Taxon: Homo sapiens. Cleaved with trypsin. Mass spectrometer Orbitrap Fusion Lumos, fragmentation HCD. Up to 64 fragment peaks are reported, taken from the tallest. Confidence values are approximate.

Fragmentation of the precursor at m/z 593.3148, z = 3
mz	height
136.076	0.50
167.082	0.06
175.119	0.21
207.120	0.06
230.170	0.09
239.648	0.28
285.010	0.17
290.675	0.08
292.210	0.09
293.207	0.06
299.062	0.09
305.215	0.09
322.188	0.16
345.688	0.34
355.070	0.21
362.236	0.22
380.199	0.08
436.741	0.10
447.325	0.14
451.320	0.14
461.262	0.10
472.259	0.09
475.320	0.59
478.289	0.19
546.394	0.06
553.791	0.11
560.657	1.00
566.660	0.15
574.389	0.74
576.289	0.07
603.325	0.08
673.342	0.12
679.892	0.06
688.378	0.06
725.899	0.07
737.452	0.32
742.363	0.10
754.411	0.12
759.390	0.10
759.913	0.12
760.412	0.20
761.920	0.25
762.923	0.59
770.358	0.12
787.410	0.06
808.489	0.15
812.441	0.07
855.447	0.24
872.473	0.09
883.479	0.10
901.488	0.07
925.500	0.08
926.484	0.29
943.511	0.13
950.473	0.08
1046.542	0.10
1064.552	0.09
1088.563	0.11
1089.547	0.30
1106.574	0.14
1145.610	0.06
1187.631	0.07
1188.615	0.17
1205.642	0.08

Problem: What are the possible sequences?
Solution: [TMTpro]-GIVYAIS[Phospho]PDRFR
Estimated probability: 99%

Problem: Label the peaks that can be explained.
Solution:
136.076  immonium Y
175.119  y1
239.648  y3++
305.215  intact tag
322.188  y2
345.688  y5++
362.236  b1
380.199  y6-H3PO4++
436.741  y7-H3PO4++
447.325  a2
461.262  y3-NH3
472.259  y8-H3PO4++
475.320  b2
478.289  y3
546.394  a3
553.791  y9-H3PO4++
560.657  precursor-H3PO4+++
574.389  b3
576.289  y4-NH3
603.325  y10-H3PO4++
673.342  y5-NH3
679.892  b10-H3PO4++
737.452  b4
759.390  y6-H3PO4
808.489  b5
872.473  y7-H3PO4
943.511  y8-H3PO4
1088.563  b7
1106.574  y9-H3PO4
1205.642  y10-H3PO4